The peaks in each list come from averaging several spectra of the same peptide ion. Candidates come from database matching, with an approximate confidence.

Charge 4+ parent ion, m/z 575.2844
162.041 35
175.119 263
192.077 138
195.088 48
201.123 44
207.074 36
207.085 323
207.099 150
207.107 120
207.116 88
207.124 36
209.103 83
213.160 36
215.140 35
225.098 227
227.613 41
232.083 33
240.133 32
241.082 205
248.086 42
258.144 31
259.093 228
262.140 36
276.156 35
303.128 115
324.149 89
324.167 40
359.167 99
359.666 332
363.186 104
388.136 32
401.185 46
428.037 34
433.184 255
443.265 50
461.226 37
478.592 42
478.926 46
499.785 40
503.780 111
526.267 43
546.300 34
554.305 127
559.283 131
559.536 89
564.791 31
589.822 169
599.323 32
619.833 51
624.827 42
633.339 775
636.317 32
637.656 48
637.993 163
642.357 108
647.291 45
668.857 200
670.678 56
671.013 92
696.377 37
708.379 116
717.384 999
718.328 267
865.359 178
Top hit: SHVHGEAM[+15.9949]PASATAHRPELAGR
Conf.: confident
Mods: oxidation on M8; Elemental formula: C95H152N34O31S; Calculated mass: 2297.1083 Da; Bonds covered: 13 of 21; Organism: Escherichia coli; Stretches of unproven order: S1-H2, G5-E6, A14-R16, P17-G21
Identified fragments: 717.384 = y14^2, 633.339 = y12^2, 359.666 = b7^2, 207.085 = b2-H2O, 718.328 = b7, 175.119 = y1, 433.184 = b8^2, 225.098 = b2, 668.857 = y13^2, 865.359 = b8, 589.822 = y11^2, 559.283 = prec-CH4SO^4, 554.305 = y10^2, 708.379 = y14-H2O^2, 503.780 = y9^2, 642.357 = y6, 324.149 = b6^2, 559.536 = prec-CH4SO^4+i, 209.103 = internal AH, 195.088 = internal HG, 478.926 = y14^3+i, 647.291 = b6, 478.592 = y14^3, 624.827 = y12-NH3^2, 324.167 = b3, 461.226 = b4

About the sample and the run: Species sampled: Escherichia coli. Spectra were acquired by HCD fragmentation.